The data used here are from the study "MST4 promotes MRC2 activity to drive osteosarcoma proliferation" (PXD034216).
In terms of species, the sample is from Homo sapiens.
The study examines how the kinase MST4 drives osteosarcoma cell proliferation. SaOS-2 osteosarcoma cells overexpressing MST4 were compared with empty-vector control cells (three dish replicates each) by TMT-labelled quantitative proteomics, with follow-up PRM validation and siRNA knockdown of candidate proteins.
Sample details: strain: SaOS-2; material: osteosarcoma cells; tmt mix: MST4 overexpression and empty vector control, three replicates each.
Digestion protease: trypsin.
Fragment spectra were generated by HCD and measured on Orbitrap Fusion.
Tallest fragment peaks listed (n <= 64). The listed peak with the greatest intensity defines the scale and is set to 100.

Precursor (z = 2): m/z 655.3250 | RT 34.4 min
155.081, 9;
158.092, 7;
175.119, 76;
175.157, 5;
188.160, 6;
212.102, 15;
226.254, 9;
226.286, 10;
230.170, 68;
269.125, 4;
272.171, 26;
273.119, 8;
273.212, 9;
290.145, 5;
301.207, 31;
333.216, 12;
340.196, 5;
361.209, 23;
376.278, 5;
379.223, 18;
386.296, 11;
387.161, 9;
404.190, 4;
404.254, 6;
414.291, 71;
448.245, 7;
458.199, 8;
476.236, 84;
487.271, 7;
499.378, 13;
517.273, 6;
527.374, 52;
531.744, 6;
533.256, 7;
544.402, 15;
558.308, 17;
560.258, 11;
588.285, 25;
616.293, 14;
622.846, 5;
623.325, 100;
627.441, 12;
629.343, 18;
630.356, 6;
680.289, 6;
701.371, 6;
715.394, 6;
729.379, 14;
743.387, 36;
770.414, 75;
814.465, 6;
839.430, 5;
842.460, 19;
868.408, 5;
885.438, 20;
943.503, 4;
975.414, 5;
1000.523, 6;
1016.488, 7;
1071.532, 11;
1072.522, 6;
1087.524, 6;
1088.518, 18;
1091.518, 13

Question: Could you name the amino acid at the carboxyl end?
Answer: R, arginine.

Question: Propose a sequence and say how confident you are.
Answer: [TMT6plex]-MN[Deamidated]GM[Oxidation]LLNDR [0.99]

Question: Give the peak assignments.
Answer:
  175.12 y(1)+
  290.15 y(2)+
  404.19 y(3)+
  517.27 y(4)+
  630.36 y(5)+
  361.21 b(1)+
  476.24 b(2)+
  533.26 b(3)+
  680.29 b(4)+
  158.09 y(1)-NH3+
  273.12 y(2)-NH3+
  387.16 y(3)-NH3+
  770.41 y(7)-CH4SO+
  885.44 y(8)-CH4SO+
  616.29 b(4)-CH4SO+
  729.38 b(5)-CH4SO+
  842.46 b(6)-CH4SO+
  1071.53 b(8)-CH4SO+
  333.22 a(1)+
  448.25 a(2)+
  623.33 precursor-CH4SO++
  230.17 intact tag

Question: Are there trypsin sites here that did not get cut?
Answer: Missed sites: 0.

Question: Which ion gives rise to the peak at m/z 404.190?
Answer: m/z 404.190 is y(3)+: the last 3 residues (NDR), charge 1+.

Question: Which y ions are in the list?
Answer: y1, y2, y3, y4 and y5.